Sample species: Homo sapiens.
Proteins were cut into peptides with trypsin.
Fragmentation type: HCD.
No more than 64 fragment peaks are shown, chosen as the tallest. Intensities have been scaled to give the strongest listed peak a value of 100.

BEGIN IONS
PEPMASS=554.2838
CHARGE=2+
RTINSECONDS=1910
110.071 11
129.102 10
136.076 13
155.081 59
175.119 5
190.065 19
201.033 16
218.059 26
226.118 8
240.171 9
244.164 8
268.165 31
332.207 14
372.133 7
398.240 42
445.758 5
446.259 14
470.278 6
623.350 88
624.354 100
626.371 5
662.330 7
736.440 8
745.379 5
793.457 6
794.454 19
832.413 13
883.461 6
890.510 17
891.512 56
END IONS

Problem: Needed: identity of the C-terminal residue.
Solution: Lysine (K).

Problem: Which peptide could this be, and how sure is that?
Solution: GC[Carbamidomethyl]PGLPGAPGPK - almost certain, 99%

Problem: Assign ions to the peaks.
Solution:
623.350 y7
398.240 y4
268.165 int. PGL
218.059 b2
190.065 a2
890.510 y10
129.102 y1-H2O
736.440 y8
244.164 y2
226.118 int. PGA
372.133 b4
793.457 y9
445.758 y10++

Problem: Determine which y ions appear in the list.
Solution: y2, y4, y7, y8, y9 and y10.

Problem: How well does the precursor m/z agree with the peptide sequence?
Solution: The error is -1.1 ppm, given a calculated m/z of 554.2844.

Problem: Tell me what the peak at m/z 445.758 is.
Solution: m/z 445.758, ion y10++, the last 10 residues (PGLPGAPGPK), charge 2+.